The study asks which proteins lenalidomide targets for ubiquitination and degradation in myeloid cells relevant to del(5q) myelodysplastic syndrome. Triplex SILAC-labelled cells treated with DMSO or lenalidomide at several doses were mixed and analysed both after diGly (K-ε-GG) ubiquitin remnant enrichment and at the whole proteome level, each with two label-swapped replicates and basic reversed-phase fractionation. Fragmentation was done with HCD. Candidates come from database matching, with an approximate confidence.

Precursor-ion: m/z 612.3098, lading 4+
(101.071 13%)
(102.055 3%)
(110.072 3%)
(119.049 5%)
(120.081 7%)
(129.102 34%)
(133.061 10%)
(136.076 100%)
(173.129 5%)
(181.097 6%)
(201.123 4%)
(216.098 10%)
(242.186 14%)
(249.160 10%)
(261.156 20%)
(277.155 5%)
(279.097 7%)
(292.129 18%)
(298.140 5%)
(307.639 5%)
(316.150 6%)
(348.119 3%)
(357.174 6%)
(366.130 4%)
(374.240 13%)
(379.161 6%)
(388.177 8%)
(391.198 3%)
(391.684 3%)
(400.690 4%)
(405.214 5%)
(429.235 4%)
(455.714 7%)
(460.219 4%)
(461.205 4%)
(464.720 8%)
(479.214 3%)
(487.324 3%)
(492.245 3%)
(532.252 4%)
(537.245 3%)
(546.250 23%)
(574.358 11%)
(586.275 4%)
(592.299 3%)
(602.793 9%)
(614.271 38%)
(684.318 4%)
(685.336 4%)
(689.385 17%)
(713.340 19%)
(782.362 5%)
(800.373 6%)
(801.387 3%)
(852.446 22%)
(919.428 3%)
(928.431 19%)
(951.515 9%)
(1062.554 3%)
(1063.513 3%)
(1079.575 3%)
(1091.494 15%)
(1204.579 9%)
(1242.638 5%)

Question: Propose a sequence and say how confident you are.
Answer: C[+57.0215]RAPEVSQYIYQVYDSILKN - 0.99

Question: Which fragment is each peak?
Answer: immonium Y (136.08); b5 (614.27); b9(2+) (546.25); y7 (852.45); y2 (261.16); b6 (713.34); b8 (928.43); QY internal (292.13); y6 (689.39); b9 (1091.49); LK internal (242.19); immonium Q (101.07); y3 (374.24); y5 (574.36); YI-28 internal (249.16); SQ internal (216.10); y1 (133.06); b10(2+) (602.79); y8 (951.52); b10 (1204.58); b8(2+) (464.72); b3 (388.18); YD internal (279.10); b8-18(2+) (455.71); EVS internal (316.15); b7 (800.37); b6(2+) (357.17); SQY internal (379.16); YI internal (277.16); APE internal (298.14); y10 (1242.64); QYI internal (405.21); b7-18 (782.36); b5(2+) (307.64); SI-28 internal (173.13); b7(2+) (400.69); a5 (586.28); SI internal (201.12); DSIL internal (429.24); YDS internal (366.13); b9-18(2+) (537.25); SQYI internal (492.25); YQV internal (391.20); y9 (1079.58); YDSI internal (479.21); b7-18(2+) (391.68); y4 (487.32); y9-17 (1062.55); YDS-18 internal (348.12); immonium E (102.06)

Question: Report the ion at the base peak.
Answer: Assignment for m/z 136.076: immonium Y, i.e. the immonium ion of tyrosine.

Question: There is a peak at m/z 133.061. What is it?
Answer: m/z 133.061 is identified as y1, representing the last residue (N), charge 1+.

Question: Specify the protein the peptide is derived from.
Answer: AP-2 complex subunit beta (AP2B1, P63010), residues 918 to 937.